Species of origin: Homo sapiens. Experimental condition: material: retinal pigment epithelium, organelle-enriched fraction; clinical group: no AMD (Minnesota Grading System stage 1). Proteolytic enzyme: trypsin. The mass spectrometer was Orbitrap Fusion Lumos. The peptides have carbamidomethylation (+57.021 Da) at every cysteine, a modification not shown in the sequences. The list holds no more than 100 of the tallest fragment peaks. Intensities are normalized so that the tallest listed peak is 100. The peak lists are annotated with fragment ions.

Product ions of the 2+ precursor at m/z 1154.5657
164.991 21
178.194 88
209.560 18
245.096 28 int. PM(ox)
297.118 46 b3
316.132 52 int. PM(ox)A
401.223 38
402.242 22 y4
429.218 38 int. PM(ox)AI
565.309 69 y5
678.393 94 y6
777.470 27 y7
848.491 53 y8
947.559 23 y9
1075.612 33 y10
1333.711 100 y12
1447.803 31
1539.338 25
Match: (pyro)-QGQYSPM(ox)AIEEQVAVIYAGVR
Reliability: 90%
Competing matches: nothing close
Modifications: cyclisation to pyroglutamate on the N-terminus and oxidation on M7
Elemental formula: C102H158N26O33S
Monoisotopic mass: 2307.1205 Da
Precursor error: -1.6 ppm
Bonds covered: 9 of 20
Protein: ATP synthase F(1) complex subunit alpha, mitochondrial (ATP5F1A, P25705)
Position in protein: 473-493
Taxon: Homo sapiens
Observed mass: 2307.117 Da
Residues the ladder does not order: Q1-Q3, Y4-I9, A18-R21